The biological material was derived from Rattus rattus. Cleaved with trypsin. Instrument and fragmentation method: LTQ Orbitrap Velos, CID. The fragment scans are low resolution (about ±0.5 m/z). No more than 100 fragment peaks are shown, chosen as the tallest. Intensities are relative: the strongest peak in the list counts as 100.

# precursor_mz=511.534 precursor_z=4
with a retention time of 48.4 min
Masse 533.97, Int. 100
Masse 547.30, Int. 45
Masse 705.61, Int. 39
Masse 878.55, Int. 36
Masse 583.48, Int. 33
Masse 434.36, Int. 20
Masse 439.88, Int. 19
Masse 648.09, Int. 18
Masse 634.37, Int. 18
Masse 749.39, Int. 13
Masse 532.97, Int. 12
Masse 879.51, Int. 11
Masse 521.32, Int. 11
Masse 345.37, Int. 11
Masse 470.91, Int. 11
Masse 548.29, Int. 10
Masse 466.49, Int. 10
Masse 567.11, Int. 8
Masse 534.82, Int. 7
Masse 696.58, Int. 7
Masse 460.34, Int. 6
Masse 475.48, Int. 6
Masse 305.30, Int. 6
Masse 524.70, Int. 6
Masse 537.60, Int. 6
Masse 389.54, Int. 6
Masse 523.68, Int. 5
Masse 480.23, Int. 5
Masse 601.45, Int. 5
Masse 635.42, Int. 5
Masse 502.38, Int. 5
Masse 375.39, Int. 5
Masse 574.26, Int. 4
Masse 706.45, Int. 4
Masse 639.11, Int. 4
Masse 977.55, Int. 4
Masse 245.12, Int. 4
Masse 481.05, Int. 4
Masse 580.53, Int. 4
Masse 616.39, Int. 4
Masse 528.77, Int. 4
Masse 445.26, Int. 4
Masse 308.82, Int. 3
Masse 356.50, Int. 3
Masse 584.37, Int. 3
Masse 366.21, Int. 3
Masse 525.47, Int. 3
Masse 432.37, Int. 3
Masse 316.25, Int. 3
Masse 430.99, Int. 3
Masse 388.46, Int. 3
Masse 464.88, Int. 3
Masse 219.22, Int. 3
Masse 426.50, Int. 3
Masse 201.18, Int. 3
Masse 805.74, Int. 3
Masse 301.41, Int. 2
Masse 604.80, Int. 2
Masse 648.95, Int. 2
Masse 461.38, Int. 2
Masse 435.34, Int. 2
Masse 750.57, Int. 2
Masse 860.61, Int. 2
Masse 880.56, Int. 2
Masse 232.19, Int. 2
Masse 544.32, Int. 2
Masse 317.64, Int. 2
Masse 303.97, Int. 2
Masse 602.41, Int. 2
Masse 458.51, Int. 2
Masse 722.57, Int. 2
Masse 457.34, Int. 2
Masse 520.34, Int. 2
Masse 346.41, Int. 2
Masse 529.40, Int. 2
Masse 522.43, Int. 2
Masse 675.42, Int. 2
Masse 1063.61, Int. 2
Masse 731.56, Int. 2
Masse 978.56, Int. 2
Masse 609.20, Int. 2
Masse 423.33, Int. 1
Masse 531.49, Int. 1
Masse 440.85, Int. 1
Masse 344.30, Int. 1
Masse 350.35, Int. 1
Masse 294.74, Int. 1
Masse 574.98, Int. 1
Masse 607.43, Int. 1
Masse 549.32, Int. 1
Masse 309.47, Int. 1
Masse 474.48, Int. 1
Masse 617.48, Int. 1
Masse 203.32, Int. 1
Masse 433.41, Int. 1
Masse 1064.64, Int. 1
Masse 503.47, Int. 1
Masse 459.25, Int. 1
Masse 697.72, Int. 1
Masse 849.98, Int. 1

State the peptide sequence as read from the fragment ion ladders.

With a charge of 4+, the precursor at m/z 511.534 amounts to 2042.107 Da as a neutral molecule.

Starting from water plus a proton (19.018), the y series reads from the C-terminus:
y2 232.19: +213.17 = tentatively G + R, or N + V, order unknown
y3 345.37: +113.18 = L/I
y4 460.34: +114.97 = D
y5 547.30: +86.96 = S
Interval from the last y ion to the full peptide (MH+): 1495.81 = an open gap

Starting from a proton (1.007), the b series reads from the N-terminus:
b1 434.36: +433.35 = E with the terminal +304.21
b2 521.32: +86.96 = S
b3 634.37: +113.05 = L/I
b4 749.39: +115.02 = D
b5 878.55: +129.16 = E
b6 977.55: +99.00 = V

Across the two ladders, b 977.55 to the complement of y 547.30: 519.27 = tentatively K(+304.21) + S, order unknown

So far the sequence reads (itraq8)-ESLDEV{519.27}SDL{213.17}, with masses in place of the unread parts. Any L could be I.

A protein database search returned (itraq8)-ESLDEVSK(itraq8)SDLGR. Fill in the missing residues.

519.27: SK(itraq8), 519.332 by calculation
213.17: GR, 213.123 by calculation
Calculated mass 2042.111 Da; observed 2042.107 Da.

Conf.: confident, 99%
Matched peaks: [(232.19, "y2"), (345.37, "y3"), (434.36, "b1"), (435.34, "b1 M+1"), (439.88, "b5^2+"), (460.34, "y4"), (461.38, "y4 M+1"), (470.91, "y10^3+"), (521.32, "b2"), (522.43, "b2 M+1"), (532.97, "b7^2+"), (533.97, "y7^2+"), (547.30, "y5"), (548.29, "y5 M+1"), (583.48, "y8^2+"), (616.39, "b3-H2O"), (617.48, "b3-H2O M+1"), (634.37, "b3"), (635.42, "b3 M+1"), (648.09, "y9^2+"), (705.61, "y10^2+"), (749.39, "b4"), (750.57, "b4 M+1"), (805.74, "y12^2+"), (878.55, "b5"), (879.51, "b5 M+1"), (977.55, "b6"), (978.56, "b6 M+1")]